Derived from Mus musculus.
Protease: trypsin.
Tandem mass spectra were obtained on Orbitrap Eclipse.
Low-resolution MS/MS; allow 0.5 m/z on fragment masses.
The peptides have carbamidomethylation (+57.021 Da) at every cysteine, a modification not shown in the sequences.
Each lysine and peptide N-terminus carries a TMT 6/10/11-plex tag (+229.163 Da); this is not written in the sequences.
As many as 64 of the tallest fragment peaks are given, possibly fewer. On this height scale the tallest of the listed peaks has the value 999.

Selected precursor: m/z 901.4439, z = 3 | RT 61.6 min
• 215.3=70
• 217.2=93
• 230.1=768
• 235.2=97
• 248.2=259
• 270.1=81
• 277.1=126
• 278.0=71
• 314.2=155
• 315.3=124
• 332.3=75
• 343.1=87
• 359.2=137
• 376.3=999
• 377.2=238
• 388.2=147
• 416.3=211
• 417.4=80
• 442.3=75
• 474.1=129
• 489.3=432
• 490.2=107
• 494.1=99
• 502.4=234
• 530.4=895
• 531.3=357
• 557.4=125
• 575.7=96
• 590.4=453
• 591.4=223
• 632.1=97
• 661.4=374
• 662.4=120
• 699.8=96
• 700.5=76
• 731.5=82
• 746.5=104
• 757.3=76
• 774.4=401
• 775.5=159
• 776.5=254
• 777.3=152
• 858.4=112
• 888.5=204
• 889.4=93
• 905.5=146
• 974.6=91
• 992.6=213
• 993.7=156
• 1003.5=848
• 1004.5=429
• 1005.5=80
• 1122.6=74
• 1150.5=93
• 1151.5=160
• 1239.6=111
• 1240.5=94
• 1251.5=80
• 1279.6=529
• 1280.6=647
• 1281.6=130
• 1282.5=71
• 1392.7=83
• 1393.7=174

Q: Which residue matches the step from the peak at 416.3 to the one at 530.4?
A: Here the gap is 114.1, a match for asparagine (N) with its residue mass of 114.0.

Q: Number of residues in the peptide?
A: Residues: 19.

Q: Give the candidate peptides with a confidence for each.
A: WNPFNDFEIASCSEDATIK, secure

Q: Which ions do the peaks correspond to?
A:
314.2 → b3^2
359.2 → y1-NH3
376.3 → y1
377.2 → y1+i
416.3 → b1
417.4 → b1+i
489.3 → y2
490.2 → y2+i
502.4 → a2
530.4 → b2
531.3 → b2+i
590.4 → y3
591.4 → y3+i
661.4 → y4
662.4 → y4+i
746.5 → a4
757.3 → b4-NH3
774.4 → b4
775.5 → b4+i
776.5 → y5
777.3 → y5+i
888.5 → b5 or y6-NH3
905.5 → y6
974.6 → y7-H2O
992.6 → y7
993.7 → y7+i
1003.5 → b6
1004.5 → b6+i
1122.6 → a7
1150.5 → b7
1239.6 → y9
1240.5 → y9+i
1279.6 → b8
1392.7 → b9

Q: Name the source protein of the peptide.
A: Coronin-2A (Coro2a, Q8C0P5), residues 90 to 108.

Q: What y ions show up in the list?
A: y1, y2, y3, y4, y5, y6, y7 and y9.

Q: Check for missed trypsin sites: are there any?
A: It has none.